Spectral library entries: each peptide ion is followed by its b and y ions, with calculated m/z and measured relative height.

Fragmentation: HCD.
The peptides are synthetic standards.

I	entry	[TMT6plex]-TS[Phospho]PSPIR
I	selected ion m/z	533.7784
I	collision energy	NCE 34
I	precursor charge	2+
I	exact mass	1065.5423
569.341;1.00 "y5"
175.119;0.37 "y1"
385.256;0.23 "y3"
498.216;0.20 "b2"
331.218;0.06 "b1"
892.438;0.04 "b6"
682.301;0.03 "b4"
472.288;0.02 "y4"
//

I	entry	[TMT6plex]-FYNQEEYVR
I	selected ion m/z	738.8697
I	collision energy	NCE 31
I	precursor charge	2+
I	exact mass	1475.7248
175.119;1.00 "y1"
1040.489;0.46 "b6"
377.239;0.41 "b1"
1100.501;0.37 "y8"
911.446;0.35 "b5"
437.251;0.31 "y3"
566.293;0.29 "y4"
1203.552;0.24 "b7"
1302.620;0.24 "b8"
782.403;0.22 "b4"
540.302;0.19 "b2"
937.437;0.16 "y7"
654.345;0.15 "b3"
823.394;0.09 "y6"
//

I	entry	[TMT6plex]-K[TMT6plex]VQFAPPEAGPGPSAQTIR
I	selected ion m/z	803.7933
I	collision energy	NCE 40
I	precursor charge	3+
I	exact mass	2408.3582
407.781;1.00 "b3 2+"
481.315;0.64 "b4 2+"
516.834;0.51 "b5 2+"
1280.659;0.37 "y13"
1054.564;0.35 "y11"
814.555;0.34 "b3"
983.527;0.32 "y10"
961.624;0.31 "b4"
926.505;0.30 "y9"
587.428;0.25 "b1"
1032.661;0.25 "b5"
1377.712;0.25 "y14"
829.453;0.18 "y8"
772.431;0.17 "y7"
175.119;0.14 "y1"
343.752;0.14 "b2 2+"
686.497;0.14 "b2"
1183.607;0.14 "y12"
689.360;0.13 "y14 2+"
294.218;0.08 "b1 2+"
565.360;0.07 "b6 2+"
588.346;0.06 "y5"
675.378;0.06 "y6"
386.719;0.05 "y7 2+"
463.756;0.05 "y9 2+"
640.833;0.05 "y13 2+"
678.408;0.05 "b8 2+"
389.251;0.04 "y3"
1448.749;0.04 "y15"
288.203;0.03 "y2"
492.267;0.02 "y10 2+"
713.927;0.02 "b9 2+"
742.437;0.02 "b10 2+"
1595.818;0.02 "y16"
//

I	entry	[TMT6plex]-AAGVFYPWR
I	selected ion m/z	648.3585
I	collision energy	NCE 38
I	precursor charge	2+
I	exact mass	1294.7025
175.119;1.00 "y1"
675.403;0.77 "b5"
528.334;0.48 "b4"
838.466;0.38 "b6"
301.207;0.28 "b1"
429.266;0.24 "b3"
458.251;0.18 "y3"
995.510;0.14 "y8"
372.244;0.13 "b2"
924.473;0.10 "y7"
621.314;0.09 "y4"
768.383;0.06 "y5"
361.198;0.03 "y2"
867.451;0.02 "y6"
//

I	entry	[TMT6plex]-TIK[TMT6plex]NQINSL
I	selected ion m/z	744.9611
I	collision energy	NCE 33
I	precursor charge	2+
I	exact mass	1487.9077
635.898;1.00 "b7 2+"
522.334;0.97 "b5 2+"
578.876;0.85 "b6 2+"
679.414;0.56 "b8 2+"
331.218;0.20 "b1"
458.305;0.16 "b4 2+"
444.302;0.13 "b2"
1043.661;0.06 "b5"
1045.620;0.06 "y7"
1158.704;0.06 "y8"
219.134;0.05 "y2"
333.177;0.05 "y3"
801.560;0.05 "b3"
915.603;0.04 "b4"
1156.745;0.03 "b6"
446.261;0.01 "y4"
//

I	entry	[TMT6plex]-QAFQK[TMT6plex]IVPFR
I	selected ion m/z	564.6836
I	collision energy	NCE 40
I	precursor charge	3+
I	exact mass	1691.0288
531.329;1.00 "b5 2+"
175.119;0.81 "y1"
587.871;0.68 "b6 2+"
419.240;0.46 "y3"
637.405;0.45 "b7 2+"
358.229;0.38 "b1"
429.266;0.31 "b2"
667.911;0.25 "y9 2+"
759.466;0.23 "b9 2+"
576.334;0.20 "b3"
632.392;0.20 "y8 2+"
518.309;0.19 "y4"
704.393;0.19 "b4"
1116.709;0.18 "y7"
120.081;0.17 "imm(F)"
631.393;0.15 "y5"
1334.815;0.08 "y9"
494.829;0.07 "y6 2+"
558.858;0.05 "y7 2+"
988.651;0.05 "y6"
322.187;0.04 "y2"
1263.777;0.04 "y8"
1061.651;0.02 "b5"
//